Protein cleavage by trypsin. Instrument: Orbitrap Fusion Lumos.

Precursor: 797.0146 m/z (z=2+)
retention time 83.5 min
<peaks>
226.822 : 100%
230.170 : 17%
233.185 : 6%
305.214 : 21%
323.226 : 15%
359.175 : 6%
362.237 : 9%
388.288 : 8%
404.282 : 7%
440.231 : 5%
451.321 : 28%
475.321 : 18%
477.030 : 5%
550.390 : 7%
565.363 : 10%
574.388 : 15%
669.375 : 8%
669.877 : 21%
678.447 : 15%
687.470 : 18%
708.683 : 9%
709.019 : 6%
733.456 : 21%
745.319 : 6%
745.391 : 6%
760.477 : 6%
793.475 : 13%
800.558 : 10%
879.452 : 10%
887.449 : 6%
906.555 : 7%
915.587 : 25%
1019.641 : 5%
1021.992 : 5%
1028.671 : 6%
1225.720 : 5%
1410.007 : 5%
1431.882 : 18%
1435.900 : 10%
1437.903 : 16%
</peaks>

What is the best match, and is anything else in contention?
#1 [+304.2071]-GIVLLDINK[+304.2071] [0.99]

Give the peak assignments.
y1 +K[+304.2071]: 451.321
y2 +N: 565.363
y3 +I: 678.447
y4 +D: 793.475
y5 +L: 906.555
y6 +L: 1019.641
b1 +[+304.2071]-G: 362.237
b2 +I: 475.321
b3 +V: 574.388
b4 +L: 687.470
b5 +L: 800.558
b6 +D: 915.587
b7 +I: 1028.671
cleaved tag: 305.214

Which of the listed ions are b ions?
b1, b2, b3, b4, b5, b6 and b7.

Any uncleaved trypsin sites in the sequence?
None were missed.

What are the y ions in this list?
y1, y2, y3, y4, y5 and y6.